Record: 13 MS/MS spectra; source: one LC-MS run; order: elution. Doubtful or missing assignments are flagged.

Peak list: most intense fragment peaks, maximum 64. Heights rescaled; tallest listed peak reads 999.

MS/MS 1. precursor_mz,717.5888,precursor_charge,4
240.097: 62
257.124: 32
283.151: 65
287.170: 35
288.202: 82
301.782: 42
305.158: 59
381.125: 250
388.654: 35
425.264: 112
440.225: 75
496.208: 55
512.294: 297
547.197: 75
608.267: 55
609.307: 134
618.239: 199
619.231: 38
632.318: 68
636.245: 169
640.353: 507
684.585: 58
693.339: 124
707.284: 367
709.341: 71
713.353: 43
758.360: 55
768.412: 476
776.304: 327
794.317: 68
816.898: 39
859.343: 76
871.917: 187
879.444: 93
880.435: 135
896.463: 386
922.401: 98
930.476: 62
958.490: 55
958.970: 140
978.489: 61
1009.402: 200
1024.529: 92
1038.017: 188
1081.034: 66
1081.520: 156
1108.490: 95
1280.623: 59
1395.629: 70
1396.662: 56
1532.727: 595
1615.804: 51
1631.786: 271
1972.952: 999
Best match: GRS(ph)PSAASTGGVQVHDQQQQQQSHIR
ID confidence: high
Close rivals: -
Mods: phosphorylation on S3
Chemical formula: C112H184N43O44P
Mass error: +1.4 ppm
Peak annotations:
int. QQ: 257.124
b3-H3PO4: 283.151
y2: 288.202
b7-H3PO4++: 305.158
b3: 381.125
b8-H2O++: 388.654
y3: 425.264
y7-NH3++: 440.225
b11-H2O++: 496.208
y4: 512.294
b5-H2O: 547.197
b7-H3PO4: 609.307
b6-H2O: 618.239
b6-NH3: 619.231
y10-NH3++: 632.318
b6: 636.245
y5: 640.353
b7: 707.284
y12-NH3++: 758.360
y6: 768.412
b8-H2O: 776.304
b8: 794.317
y14-NH3++: 871.917
y7-NH3: 879.444
y14++: 880.435
y7: 896.463
b18++: 922.401
y16++: 958.490
y17-NH3++: 978.489
b11: 1009.402
y8: 1024.529
y19++: 1081.034
b12: 1108.490
y10: 1280.623
y25-H2O++: 1396.662
y12: 1532.727
y13: 1631.786
y17: 1972.952

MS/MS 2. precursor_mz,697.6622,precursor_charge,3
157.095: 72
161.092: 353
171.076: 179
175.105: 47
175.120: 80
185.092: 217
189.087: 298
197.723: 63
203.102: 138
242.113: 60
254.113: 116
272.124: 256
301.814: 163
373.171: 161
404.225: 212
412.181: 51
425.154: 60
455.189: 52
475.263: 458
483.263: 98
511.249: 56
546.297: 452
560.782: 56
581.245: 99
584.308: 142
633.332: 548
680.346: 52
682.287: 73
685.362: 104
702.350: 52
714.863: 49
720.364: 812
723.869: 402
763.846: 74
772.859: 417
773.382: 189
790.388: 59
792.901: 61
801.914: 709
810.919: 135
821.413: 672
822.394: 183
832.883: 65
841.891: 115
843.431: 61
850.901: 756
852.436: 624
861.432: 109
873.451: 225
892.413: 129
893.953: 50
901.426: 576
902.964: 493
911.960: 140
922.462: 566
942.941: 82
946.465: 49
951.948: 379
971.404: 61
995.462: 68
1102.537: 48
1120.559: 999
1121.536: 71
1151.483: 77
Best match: TSTTGVSRT(ph)PTTTSSAASAAR
ID confidence: medium
Close rivals: TSTTGVS(ph)RTPTTTSSAASAAR (very low)
Positional isomers that this scan does not fully resolve.
Peak annotations, assuming the first:
a2: 161.092
b2-H2O: 171.076
y1: 175.120
int. TT-H2O: 185.092
b2: 189.087
int. TT: 203.102
b3-H2O: 272.124
b4-H2O: 373.171
y4: 404.225
int. SRT(ph): 425.154
y5: 475.263
y6: 546.297
y12++: 560.782
y7: 633.332
y14-H3PO4++: 680.346
y8-H2O: 702.350
y8: 720.364
y15-H3PO4++: 723.869
y15-H2O++: 763.846
y15++: 772.859
b8-NH3: 773.382
y17-H3PO4++: 801.914
y9: 821.413
y16++: 822.394
y17-H2O++: 841.891
y17++: 850.901
y18-H3PO4++: 852.436
b9-H3PO4: 873.451
y18-H2O++: 892.413
y18++: 901.426
y19-H3PO4++: 902.964
y10: 922.462
y19-H2O++: 942.941
y19++: 951.948
y20++: 995.462
y12: 1120.559

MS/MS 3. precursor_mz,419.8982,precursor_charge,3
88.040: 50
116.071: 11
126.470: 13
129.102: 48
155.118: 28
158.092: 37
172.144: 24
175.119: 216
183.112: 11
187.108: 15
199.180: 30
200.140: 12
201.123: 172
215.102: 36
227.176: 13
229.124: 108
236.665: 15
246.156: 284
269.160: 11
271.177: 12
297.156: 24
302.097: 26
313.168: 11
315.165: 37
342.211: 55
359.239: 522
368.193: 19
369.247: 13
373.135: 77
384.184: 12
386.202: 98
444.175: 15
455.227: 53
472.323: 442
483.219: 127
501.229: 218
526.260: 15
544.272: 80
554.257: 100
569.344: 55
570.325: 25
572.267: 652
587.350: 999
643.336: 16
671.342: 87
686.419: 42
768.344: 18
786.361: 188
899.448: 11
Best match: KADADAVDLIAR
ID confidence: medium
Close rivals: -
Peak annotations:
D immonium: 88.040
y1-NH3: 158.092
a2: 172.144
y1: 175.119
b2-NH3: 183.112
int. VD-CO: 187.108
int. LI-CO: 199.180
b2: 200.140
int. VD: 215.102
int. LI: 227.176
y4++: 236.665
y2: 246.156
b3-H2O: 297.156
int. DAD: 302.097
b3: 315.165
y3-NH3: 342.211
y3: 359.239
b4-H2O: 368.193
int. ADAD: 373.135
b4: 386.202
y4: 472.323
b5-H2O: 483.219
b5: 501.229
a6: 544.272
b6-H2O: 554.257
y5-H2O: 569.344
y5-NH3: 570.325
b6: 572.267
y5: 587.350
y6: 686.419
b8-H2O: 768.344
b8: 786.361
b9: 899.448

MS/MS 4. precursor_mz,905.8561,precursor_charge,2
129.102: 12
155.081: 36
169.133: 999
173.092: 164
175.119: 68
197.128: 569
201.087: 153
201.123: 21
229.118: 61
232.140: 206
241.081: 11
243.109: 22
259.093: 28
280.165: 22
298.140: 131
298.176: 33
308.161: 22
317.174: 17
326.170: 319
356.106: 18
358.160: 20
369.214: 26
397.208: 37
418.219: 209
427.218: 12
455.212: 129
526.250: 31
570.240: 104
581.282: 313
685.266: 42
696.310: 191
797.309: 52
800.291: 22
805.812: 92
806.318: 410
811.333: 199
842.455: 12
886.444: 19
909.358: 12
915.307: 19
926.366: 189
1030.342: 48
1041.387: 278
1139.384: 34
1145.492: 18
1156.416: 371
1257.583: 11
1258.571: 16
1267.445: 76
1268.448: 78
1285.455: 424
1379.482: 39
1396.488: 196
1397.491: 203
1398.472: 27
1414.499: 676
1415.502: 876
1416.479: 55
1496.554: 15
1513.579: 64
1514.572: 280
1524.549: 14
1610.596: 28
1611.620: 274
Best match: AEPVEEDDDDDYWGR
ID confidence: high
Close rivals: -
Mods: none
Chemical formula: C76H103N19O33
Mass error: +0.6 ppm
Peak annotations:
int. PV-CO: 169.133
a2: 173.092
y1: 175.119
int. PV: 197.128
b2: 201.087
int. VE-CO: 201.123
int. VE: 229.118
y2: 232.140
int. EE-H2O: 241.081
int. EE: 259.093
b3: 298.140
int. EPV-H2O: 308.161
int. EPV: 326.170
int. VEE: 358.160
a4: 369.214
b4: 397.208
y3: 418.219
int. EPVE: 455.212
b5: 526.250
int. PVEED: 570.240
y4: 581.282
int. PVEEDD: 685.266
y5: 696.310
y13-NH3++: 797.309
y13++: 805.812
y6: 811.333
y7: 926.366
y8: 1041.387
y9-NH3: 1139.384
y9: 1156.416
y10-H2O: 1267.445
y10-H2O isotope: 1268.448
y10: 1285.455
y11-H2O: 1396.488
y11-H2O isotope: 1397.491
y11: 1414.499
y11 isotope: 1415.502
y12-NH3: 1496.554
y12: 1513.579

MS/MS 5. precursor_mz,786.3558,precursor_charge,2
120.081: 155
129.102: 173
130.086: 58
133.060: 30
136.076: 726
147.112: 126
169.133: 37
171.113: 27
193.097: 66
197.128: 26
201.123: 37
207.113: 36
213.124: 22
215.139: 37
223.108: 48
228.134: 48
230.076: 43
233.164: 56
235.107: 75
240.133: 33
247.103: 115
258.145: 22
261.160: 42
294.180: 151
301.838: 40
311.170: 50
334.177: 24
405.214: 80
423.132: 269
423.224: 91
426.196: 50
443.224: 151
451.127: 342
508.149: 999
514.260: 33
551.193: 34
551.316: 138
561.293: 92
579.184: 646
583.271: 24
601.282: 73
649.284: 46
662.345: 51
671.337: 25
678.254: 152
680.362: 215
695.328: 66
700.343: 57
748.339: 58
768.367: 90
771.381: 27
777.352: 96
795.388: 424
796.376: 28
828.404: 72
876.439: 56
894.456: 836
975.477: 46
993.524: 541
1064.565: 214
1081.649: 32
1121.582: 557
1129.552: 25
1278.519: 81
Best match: C(pyrocam)SGYGAVVDEKEFK
ID confidence: medium
Close rivals: -
Peak annotations:
F immonium: 120.081
y1-H2O: 129.102
y1-NH3: 130.086
Y immonium: 136.076
y1: 147.112
int. AV: 171.113
int. GAV: 228.134
int. EK-H2O: 240.133
int. EK: 258.145
y2: 294.180
y3-H2O: 405.214
a4: 423.132
y3: 423.224
b4: 451.127
b5: 508.149
a6: 551.193
y4: 551.316
y10++: 561.293
b6: 579.184
y5-H2O: 662.345
y12++: 671.337
b7: 678.254
y5: 680.362
p-H2O++: 777.352
y6: 795.388
y7-H2O: 876.439
y7: 894.456
y8: 993.524
y9: 1064.565
y10: 1121.582
b12: 1278.519

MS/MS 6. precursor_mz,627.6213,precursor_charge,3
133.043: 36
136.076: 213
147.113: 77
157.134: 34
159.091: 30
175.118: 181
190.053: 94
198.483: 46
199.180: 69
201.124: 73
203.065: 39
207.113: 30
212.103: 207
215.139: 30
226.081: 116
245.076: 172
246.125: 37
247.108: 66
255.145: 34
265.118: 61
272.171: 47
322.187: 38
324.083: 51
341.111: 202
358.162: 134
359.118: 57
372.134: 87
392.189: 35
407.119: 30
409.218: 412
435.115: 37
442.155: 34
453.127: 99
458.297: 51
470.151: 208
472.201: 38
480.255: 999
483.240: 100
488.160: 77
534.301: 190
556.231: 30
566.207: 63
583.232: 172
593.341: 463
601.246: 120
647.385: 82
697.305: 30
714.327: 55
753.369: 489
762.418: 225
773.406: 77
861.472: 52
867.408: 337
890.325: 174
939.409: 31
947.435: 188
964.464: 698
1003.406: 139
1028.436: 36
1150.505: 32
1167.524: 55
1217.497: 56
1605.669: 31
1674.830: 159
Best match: ENDELLSDPNC(cam)LASFR isolated at M+1
ID confidence: high
Close rivals: -
Mods: carbamidomethylation on C11
Chemical formula: C78H122N22O30S
Peak annotations:
C(cam) immonium: 133.043
y1: 175.118
int. LS: 201.124
int. SD: 203.065
int. PN: 212.103
b2-H2O: 226.081
int. DE: 245.076
y2: 322.187
b3-H2O: 341.111
int. DEL: 358.162
b3: 359.118
int. PNC(cam): 372.134
y3-NH3: 392.189
y3: 409.218
b4-H2O: 470.151
int. NDEL: 472.201
y4: 480.255
b4: 488.160
b5-H2O: 583.232
y5: 593.341
b5: 601.246
b6-NH3: 697.305
b6: 714.327
y6: 753.369
y7: 867.408
y8-NH3: 947.435
y8: 964.464

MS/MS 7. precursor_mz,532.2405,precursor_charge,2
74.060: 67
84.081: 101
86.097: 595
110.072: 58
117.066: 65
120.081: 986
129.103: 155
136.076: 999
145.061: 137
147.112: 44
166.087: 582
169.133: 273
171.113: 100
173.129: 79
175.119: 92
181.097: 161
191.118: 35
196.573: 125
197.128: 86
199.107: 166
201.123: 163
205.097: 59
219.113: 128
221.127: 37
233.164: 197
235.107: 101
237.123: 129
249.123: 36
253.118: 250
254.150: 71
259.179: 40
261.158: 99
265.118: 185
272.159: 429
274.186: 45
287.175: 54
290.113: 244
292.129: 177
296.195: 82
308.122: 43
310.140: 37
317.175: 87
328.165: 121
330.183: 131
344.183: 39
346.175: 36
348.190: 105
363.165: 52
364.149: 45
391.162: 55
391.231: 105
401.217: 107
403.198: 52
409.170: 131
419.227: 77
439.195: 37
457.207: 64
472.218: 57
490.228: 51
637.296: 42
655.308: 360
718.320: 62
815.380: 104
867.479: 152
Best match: GSYTPTFGSF
ID confidence: high
Close rivals: -
Mods: none
Chemical formula: C50H66N10O16
Mass error: +0.6 ppm
Peak annotations:
T immonium: 74.060
a2: 117.066
F immonium: 120.081
Y immonium: 136.076
b2: 145.061
y1: 166.087
int. TP-CO: 171.113
int. TP-H2O: 181.097
int. TP: 199.107
int. FG: 205.097
int. TF-CO: 221.127
y2-H2O: 235.107
int. YT-CO: 237.123
int. TF: 249.123
y2: 253.118
int. YT: 265.118
b3-H2O: 290.113
y3-H2O: 292.129
b3: 308.122
y3: 310.140
int. PTF-H2O: 328.165
int. PTF: 346.175
b4-H2O: 391.162
int. PTFG: 403.198
b4: 409.170
y4-H2O: 439.195
y4: 457.207
int. PTFGS: 490.228
y6-H2O: 637.296
y6: 655.308

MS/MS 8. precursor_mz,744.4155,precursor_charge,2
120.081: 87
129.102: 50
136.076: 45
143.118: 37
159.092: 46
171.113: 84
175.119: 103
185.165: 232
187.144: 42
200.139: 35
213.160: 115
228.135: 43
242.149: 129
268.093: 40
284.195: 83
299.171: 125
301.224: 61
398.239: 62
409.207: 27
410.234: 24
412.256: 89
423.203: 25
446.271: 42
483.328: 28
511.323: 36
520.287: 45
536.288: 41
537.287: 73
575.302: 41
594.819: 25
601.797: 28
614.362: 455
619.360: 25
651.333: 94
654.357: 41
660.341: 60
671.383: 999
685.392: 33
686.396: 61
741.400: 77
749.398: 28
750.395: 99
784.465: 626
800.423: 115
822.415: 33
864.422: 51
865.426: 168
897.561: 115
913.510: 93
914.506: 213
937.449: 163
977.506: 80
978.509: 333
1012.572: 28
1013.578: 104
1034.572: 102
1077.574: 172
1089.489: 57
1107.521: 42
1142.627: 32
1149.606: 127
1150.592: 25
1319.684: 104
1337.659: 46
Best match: LGLQVLDNVIM(ox)TR
ID confidence: fairly high
Close rivals: -
Mods: oxidation on M11
Chemical formula: C64H114N18O20S
Mass error: -0.9 ppm
Peak annotations:
a2: 143.118
b2: 171.113
y1: 175.119
b3: 284.195
b4: 412.256
y3: 423.203
a5: 483.328
b5: 511.323
y4: 536.288
y6: 749.398
y7-CH4SO: 800.423
y7: 864.422
y8-CH4SO: 913.510
y8: 977.506
y9-CH4SO: 1012.572

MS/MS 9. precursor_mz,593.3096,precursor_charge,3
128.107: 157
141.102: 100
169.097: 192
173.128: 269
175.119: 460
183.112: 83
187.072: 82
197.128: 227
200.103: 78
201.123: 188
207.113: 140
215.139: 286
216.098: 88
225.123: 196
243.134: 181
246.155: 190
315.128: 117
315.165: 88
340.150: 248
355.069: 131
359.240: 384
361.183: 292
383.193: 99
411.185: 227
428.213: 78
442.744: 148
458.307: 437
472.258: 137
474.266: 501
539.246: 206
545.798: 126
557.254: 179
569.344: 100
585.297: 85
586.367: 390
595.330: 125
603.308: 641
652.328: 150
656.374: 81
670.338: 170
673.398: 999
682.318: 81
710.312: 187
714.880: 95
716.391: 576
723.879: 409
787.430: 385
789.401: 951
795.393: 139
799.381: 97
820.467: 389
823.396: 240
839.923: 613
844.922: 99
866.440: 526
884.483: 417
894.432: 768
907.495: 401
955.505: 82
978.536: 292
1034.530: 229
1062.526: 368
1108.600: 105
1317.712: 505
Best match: no confident match

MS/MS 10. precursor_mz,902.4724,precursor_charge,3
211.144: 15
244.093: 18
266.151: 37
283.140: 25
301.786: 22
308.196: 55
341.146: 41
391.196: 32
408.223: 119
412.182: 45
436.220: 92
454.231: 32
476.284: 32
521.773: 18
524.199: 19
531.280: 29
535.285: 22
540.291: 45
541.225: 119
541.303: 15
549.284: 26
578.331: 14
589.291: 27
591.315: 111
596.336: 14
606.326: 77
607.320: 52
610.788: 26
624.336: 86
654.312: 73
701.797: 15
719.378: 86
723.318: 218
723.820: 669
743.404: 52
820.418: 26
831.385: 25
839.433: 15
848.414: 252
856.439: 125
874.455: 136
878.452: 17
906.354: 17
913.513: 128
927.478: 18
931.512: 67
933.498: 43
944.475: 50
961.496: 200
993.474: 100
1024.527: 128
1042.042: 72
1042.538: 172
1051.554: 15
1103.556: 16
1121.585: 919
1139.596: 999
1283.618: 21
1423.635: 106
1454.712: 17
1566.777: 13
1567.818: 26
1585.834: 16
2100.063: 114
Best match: VAPDQLPPLPANEELPPAPID(-h2o)SSIDK
ID confidence: very low
Close rivals: VAPD(-h2o)QLPPLPANEELPPAPIDSSIDK (very low)
Positional isomers that this scan does not fully resolve.
Peak annotations, assuming the first:
int. PPA: 266.151
int. PAN: 283.140
int. LPP: 308.196
int. PDQ: 341.146
int. APDQ: 412.182
int. PDQL: 454.231
int. PPLPA: 476.284
y5-H2O: 531.280
int. PANEE: 541.225
y5: 549.284
a6: 596.336
b6-H2O: 606.326
b6-NH3: 607.320
b6: 624.336
int. PANEEL: 654.312
y16++: 839.433
y8: 856.439
b9-H2O: 913.513
y9: 927.478
b9: 931.512
y18++: 944.475
y10: 1024.527
y11-H2O: 1103.556
y11: 1121.585
b14-NH3: 1454.712
b15-NH3: 1567.818

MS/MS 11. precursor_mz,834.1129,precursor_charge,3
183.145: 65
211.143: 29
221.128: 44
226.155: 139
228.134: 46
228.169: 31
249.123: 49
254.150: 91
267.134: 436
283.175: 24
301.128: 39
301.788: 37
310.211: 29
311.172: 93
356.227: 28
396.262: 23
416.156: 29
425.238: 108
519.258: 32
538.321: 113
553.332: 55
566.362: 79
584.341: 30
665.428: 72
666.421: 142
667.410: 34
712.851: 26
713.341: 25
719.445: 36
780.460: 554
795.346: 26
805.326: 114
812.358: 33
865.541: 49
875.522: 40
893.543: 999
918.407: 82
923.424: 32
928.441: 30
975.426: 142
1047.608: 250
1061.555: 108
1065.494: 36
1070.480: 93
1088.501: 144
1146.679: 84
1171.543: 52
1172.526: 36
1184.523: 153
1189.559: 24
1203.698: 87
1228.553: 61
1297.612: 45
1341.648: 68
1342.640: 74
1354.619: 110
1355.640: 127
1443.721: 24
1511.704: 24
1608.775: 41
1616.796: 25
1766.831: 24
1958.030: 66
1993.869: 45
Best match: AGVKPIVDLPGVGLNFQDHYLTF
ID confidence: high
Close rivals: -
Mods: none
Chemical formula: C118H178N28O32
Mass error: +0.3 ppm
Peak annotations:
int. PI: 211.143
int. KP: 226.155
b3: 228.134
int. VK: 228.169
y2-H2O: 249.123
int. PGV: 254.150
y2: 267.134
int. HY: 301.128
int. PIV: 310.211
b4: 356.227
int. DHY: 416.156
int. PIVD: 425.238
int. PIVDL: 538.321
b6: 566.362
b7: 665.428
b8: 780.460
y6: 795.346
a9: 865.541
b9-H2O: 875.522
b9: 893.543
y7: 923.424
b11: 1047.608
y8: 1070.480
b12: 1146.679
y9: 1184.523
b13: 1203.698
y10: 1297.612
y11: 1354.619
b19: 1958.030

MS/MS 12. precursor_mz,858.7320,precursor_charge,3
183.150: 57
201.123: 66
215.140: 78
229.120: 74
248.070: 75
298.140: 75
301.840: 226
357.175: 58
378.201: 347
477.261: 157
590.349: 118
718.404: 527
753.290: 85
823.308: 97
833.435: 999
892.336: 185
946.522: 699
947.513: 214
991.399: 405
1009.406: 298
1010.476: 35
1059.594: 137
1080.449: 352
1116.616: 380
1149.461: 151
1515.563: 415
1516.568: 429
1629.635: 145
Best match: C(pyrocam)WGDHLASVASC(cam)MGLLDGALVSGSK
ID confidence: very low
Close rivals: -
Peak annotations:
int. SC(cam): 248.070
int. LDGA: 357.175
y4: 378.201
y5: 477.261
y6: 590.349
y8: 718.404
b7: 823.308
y9: 833.435
b8-H2O: 892.336
y10: 946.522
b9-H2O: 991.399
b9: 1009.406
y11: 1059.594
b10: 1080.449
y12: 1116.616
b11-H2O: 1149.461
b14: 1515.563
b14 isotope: 1516.568

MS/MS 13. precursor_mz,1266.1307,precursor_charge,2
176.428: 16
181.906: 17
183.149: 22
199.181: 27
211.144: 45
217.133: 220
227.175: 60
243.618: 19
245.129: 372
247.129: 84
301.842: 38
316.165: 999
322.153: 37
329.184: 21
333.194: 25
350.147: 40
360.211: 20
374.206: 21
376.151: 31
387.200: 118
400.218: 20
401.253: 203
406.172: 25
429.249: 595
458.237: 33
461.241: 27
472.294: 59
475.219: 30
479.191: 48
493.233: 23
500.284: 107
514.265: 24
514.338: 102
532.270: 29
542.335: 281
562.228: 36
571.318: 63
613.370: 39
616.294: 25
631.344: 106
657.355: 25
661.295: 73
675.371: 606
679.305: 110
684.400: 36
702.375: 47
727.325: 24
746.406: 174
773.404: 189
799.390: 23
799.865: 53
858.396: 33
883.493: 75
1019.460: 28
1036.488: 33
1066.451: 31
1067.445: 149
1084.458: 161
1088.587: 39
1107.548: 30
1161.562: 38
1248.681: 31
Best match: WYETVYNQPIYSAVAAPFALLD
ID confidence: fairly high
Close rivals: -
Mods: none
Chemical formula: C122H171N25O34
Mass error: +1.9 ppm
Peak annotations:
y2: 247.129
int. APF: 316.165
a2: 322.153
b2: 350.147
y3: 360.211
int. PIY: 374.206
int. AAPF: 387.200
int. YNQ: 406.172
int. PFAL: 429.249
int. PIYS: 461.241
b3: 479.191
int. PFALL: 542.335
b4-H2O: 562.228
int. PIYSAV: 631.344
y6-H2O: 657.355
b5-H2O: 661.295
y6: 675.371
b5: 679.305
y7: 746.406
b8-H2O: 1066.451
b8-NH3: 1067.445
b8: 1084.458

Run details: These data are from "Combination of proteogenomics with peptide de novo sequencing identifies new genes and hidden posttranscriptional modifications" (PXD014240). This sample is of Sordaria macrospora origin. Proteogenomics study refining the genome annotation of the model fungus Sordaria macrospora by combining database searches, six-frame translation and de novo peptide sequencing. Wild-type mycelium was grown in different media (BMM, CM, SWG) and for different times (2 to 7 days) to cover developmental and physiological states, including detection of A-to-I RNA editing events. Sample details: strain: R19027 (wild type); genotype: wild type; genome: PRJNA391581; material: mycelium; time: 7 days; medium: BMM liquid medium; method: trypsin digestion, pH 8. Cleaved with trypsin.